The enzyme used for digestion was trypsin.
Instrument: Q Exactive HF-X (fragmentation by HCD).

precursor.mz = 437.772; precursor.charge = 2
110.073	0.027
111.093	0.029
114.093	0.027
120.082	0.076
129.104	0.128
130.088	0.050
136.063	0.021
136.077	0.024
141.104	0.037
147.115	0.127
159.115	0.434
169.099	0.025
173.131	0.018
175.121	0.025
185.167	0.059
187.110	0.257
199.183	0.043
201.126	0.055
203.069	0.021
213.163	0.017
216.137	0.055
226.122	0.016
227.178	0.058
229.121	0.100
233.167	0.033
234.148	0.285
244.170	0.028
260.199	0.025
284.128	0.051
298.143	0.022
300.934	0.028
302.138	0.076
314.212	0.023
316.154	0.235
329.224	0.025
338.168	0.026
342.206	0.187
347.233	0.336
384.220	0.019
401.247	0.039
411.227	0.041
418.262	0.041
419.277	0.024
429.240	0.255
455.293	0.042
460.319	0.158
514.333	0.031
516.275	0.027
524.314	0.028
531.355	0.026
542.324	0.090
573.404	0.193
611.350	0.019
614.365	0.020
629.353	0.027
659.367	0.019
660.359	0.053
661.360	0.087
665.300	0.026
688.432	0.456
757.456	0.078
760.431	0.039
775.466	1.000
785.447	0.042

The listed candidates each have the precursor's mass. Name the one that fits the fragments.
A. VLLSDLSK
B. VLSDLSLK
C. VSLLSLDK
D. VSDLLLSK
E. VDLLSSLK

D, sequence VSDLLLSK.

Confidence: 0.99
Interpreted peaks: 147.115 y1; 234.148 y2; 347.233 y3; 460.319 y4; 573.404 y5; 688.432 y6; 775.466 y7; 187.110 b2; 302.138 b3; 129.104 y1-H2O; 130.088 y1-NH3; 216.137 y2-H2O; 329.224 y3-H2O; 757.456 y7-H2O; 169.099 b2-H2O; 284.128 b3-H2O; 159.115 a2; 173.131 int(LS-CO); 199.183 int(LL-CO); 201.126 int(LS); 203.069 int(SD); 227.178 int(LL); 229.121 int(DL); 298.143 int(SDL-H2O); 314.212 int(LLS); 316.154 int(SDL); 342.206 int(DLL); 429.240 int(SDLL); 455.293 int(DLLL)